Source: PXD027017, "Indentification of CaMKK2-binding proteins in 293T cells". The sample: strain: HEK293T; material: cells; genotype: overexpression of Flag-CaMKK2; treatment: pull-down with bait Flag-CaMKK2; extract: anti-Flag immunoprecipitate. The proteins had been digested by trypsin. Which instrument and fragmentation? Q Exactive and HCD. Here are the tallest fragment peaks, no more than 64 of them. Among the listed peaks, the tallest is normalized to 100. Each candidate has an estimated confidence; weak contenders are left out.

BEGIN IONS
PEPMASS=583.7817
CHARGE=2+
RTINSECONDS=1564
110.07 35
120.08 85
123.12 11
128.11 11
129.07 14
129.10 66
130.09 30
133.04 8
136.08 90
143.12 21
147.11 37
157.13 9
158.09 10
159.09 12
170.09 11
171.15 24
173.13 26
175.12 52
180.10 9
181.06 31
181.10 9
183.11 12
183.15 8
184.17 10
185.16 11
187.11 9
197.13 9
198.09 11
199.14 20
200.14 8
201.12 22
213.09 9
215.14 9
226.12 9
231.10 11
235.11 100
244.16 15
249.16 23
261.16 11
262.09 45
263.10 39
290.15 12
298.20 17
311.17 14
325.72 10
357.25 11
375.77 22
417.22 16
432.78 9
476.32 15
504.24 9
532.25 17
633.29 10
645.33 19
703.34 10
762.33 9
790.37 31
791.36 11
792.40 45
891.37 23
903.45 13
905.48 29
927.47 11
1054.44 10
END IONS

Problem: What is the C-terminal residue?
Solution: Arginine, symbol R.

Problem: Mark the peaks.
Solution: {"y1 +R": 175.12, "y3 +QN": 417.22, "y4 +D": 532.25, "y5 +I": 645.33, "y6 +F": 792.40, "y7 +I": 905.48, "b2 +NM(+15.99)": 262.09, "y1-NH3": 158.09, "b2-CH4SO": 198.09, "b3-CH4SO": 311.17, "internal FIDQ": 504.24, "immonium F": 120.08}

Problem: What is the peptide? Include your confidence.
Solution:
- NM(+15.99)IFIDQNR (confidence 90%)

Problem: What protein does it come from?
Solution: Translation factor GUF1, mitochondrial (GUF1, Q8N442), residues 501 to 509.

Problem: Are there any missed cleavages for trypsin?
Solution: Missed cleavages: none.